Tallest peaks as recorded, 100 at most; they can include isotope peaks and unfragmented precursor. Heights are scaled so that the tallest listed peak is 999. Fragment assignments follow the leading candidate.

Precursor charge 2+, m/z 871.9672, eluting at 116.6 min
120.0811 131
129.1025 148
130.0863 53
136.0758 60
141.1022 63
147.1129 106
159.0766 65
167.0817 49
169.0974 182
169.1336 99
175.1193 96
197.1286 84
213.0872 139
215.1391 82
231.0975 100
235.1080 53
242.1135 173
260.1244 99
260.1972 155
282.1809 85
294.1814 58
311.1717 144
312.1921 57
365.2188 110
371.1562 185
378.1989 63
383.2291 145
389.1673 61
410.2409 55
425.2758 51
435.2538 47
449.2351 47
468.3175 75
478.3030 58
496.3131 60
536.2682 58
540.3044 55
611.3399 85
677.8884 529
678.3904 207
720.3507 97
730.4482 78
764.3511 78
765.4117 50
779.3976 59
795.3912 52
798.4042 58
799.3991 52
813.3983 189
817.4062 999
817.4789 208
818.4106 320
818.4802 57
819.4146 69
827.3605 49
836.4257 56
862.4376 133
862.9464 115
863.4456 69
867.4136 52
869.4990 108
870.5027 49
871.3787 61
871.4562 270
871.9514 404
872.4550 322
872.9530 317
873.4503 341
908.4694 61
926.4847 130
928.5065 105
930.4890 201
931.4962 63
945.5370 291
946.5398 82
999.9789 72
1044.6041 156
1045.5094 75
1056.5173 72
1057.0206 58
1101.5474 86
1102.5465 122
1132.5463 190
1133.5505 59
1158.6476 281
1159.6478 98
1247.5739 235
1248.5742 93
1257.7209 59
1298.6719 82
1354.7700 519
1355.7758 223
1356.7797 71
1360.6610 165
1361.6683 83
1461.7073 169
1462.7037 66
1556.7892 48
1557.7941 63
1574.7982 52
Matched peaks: y1 +K at 147.1129; y2 +I at 260.1972; y7 at 730.4482; y8 +S at 817.4789; y9 +Q at 945.5370; y10 +V at 1044.6041; y11 +N at 1158.6476; y12 +V at 1257.7209; y13 +P at 1354.7700; y13^2 at 677.8884; b2 +SA at 159.0766; b3 +T at 260.1244; b4 +E at 389.1673; b8 at 798.4042; y1-H2O at 129.1025; y1-NH3 at 130.0863; y9-NH3 at 928.5065; b3-H2O at 242.1135; b4-H2O at 371.1562; int(PVN) at 311.1717; int(PVNV) at 410.2409; y13^2 iso1 at 678.3904; y8 iso1 at 818.4802; y9 iso1 at 946.5398; y11 iso1 at 1159.6478; y13 iso1 at 1355.7758; y13 iso2 at 1356.7797
Peptide: SATEPVNVQSGSNLVIK, confident, 99%
Mods: none
Formula: C74H127N21O27
Monoisotopic mass: 1741.9210 Da
Precursor error: -0.7 ppm
Intensity explained: 33%
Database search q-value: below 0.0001
Likely co-fragmented peptide: APLTLDSDLPPSSAGSSK/2 at m/z 871.95, with b2 at 169.0974; b3 at 282.1809; y4 at 378.1989; b4 at 383.2291; y5 at 449.2351; b5 at 496.3131; y6 at 536.2682; b6 at 611.3399; y8 at 720.3507; b8 at 813.3983; y9 at 817.4062; b9 at 926.4847; y10 at 930.4890; y12 at 1132.5463; y13 at 1247.5739; y14 at 1360.6610; y15 at 1461.7073; y16 at 1574.7982

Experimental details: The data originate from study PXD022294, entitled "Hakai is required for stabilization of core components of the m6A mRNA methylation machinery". The biological material was derived from Drosophila melanogaster. Experimental condition: strain: S2R+; material: cells; genotype: control knockdown (lacZ dsRNA). The proteins underwent trypsin digestion. Fragment spectra were generated by HCD and measured on Q Exactive Plus.